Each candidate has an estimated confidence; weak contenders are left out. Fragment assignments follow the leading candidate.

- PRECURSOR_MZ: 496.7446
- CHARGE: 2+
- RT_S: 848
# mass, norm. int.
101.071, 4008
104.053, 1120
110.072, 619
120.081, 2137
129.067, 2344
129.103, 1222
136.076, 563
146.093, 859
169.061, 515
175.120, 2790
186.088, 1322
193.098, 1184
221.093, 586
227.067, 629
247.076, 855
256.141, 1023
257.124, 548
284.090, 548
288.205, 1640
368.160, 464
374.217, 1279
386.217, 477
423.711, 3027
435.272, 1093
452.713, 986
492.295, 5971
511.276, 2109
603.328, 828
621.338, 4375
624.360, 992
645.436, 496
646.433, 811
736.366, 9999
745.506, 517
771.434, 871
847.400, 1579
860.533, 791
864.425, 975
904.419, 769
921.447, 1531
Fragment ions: [(175.120, "y1 +R"), (288.205, "y2 +I"), (435.272, "y3 +F"), (492.295, "y4 +G"), (621.338, "y5 +E"), (736.366, "y6 +D"), (864.425, "y7 +Q"), (921.447, "y8 +G"), (129.067, "b2 +AG"), (257.124, "b3 +Q"), (603.328, "y5-H2O"), (847.400, "y7-NH3"), (423.711, "y7-H2O(2+)"), (904.419, "y8-NH3"), (452.713, "y8-NH3(2+)"), (101.071, "a2"), (186.088, "int. GQ"), (120.081, "Imm-F")]
Candidates, best first:
* AGQDEGFIR	almost certain, 99%
PTMs: none | Theoretical neutral mass: 991.4723 Da | Precursor error: +2.4 ppm | Bonds covered: 8 of 8 | Measured neutral mass: 991.475 Da | Order taken from the database: none
Looks chimeric with: GYFLHAGAR, 2+, precursor 496.26. Ions: b2 221.093, b3 368.160, y4 374.217, y5 511.276, y6 624.360, y7 771.434

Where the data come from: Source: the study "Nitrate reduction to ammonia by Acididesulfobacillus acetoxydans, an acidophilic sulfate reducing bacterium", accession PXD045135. The analysed material came from Acididesulfobacillus acetoxydans. Experimental condition: strain: DSM 29876; material: cells; medium: anoxic basal medium with glycerol and yeast extract; time: mid-exponential phase; treatment: sulfate as electron acceptor (20 mM sulfate). The digestion used trypsin. Instrument and fragmentation method: Orbitrap Exploris 480, HCD.